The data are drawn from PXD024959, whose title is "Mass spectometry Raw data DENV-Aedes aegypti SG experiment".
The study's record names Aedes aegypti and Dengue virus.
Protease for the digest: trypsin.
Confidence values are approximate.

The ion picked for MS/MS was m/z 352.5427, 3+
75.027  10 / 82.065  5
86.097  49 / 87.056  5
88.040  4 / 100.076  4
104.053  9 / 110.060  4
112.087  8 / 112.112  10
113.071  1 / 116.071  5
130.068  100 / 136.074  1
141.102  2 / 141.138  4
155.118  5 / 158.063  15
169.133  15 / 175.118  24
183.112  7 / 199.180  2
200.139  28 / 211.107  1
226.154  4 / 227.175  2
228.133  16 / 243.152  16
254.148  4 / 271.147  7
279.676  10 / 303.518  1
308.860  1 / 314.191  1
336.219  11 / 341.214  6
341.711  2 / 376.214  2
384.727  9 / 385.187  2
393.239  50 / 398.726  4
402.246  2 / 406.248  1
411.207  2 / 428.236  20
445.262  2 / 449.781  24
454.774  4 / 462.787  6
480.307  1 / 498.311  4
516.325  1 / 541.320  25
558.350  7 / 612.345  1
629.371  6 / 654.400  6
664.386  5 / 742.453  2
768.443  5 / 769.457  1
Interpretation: (+26)-MLNILNRR
Probability correct: 0.80
Could also be: (+26)-MLNIINRR - 0.05
These differ only by I and L, which have the same mass.
Assigned peaks under the best match: {"175.12": "y1", "445.26": "y3", "558.35": "y4", "279.68": "y4 2+", "336.22": "y5 2+", "393.24": "y6 2+", "449.78": "y7 2+", "158.06": "b1", "271.15": "b2", "385.19": "b3", "314.19": "y2-NH3", "428.24": "y3-NH3", "541.32": "y4-NH3", "654.40": "y5-NH3", "768.44": "y6-NH3", "384.73": "y6-NH3 2+", "130.07": "a1", "243.15": "a2", "199.18": "internal-IL-CO", "200.14": "internal-LN-CO", "227.18": "internal-IL", "228.13": "internal-LN", "86.10": "L/I immonium", "87.06": "N immonium", "104.05": "M immonium", "112.09": "R-NH3 immonium"}